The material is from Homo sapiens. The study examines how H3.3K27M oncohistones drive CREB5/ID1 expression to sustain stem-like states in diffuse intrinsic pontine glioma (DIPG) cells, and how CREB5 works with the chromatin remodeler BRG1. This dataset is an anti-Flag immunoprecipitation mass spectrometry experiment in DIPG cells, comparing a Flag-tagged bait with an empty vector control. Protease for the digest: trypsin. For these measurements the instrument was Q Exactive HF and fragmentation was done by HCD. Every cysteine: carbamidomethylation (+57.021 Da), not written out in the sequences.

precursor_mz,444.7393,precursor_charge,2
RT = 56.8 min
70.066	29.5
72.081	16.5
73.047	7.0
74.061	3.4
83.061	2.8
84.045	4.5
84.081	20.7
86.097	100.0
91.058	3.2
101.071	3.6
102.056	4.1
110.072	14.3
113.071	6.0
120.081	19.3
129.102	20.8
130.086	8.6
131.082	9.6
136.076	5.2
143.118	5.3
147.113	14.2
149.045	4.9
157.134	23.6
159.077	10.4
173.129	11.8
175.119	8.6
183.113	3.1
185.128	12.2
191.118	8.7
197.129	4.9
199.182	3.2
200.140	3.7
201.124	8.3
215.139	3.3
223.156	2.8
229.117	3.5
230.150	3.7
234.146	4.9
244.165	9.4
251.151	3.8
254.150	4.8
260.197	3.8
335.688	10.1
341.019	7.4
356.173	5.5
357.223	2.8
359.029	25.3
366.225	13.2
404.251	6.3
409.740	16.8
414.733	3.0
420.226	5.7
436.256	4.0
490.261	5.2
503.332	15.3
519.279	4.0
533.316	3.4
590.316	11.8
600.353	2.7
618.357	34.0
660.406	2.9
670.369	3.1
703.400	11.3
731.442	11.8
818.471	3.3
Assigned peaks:
- 84.081: Imm-K-NH3
- 86.097: Imm-L/I
- 110.072: Imm-H
- 120.081: Imm-F
- 129.102: y1-H2O+
- 130.086: y1-NH3+
- 147.113: y1+
- 191.118: a2+
- 234.146: y2+
- 335.688: y5++
- 356.173: b3+
- 420.226: y3+
- 670.369: y5+
Best candidate: AFHIWSK (prob. 98%)
PTMs: none
Theoretical neutral mass: 887.4654 Da
Mass error: -1.5 ppm
Cleavages seen: 5 of 6
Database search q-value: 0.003
From protein: Condensin-2 complex subunit D3 (NCAPD3, P42695)
Observed mass: 887.464 Da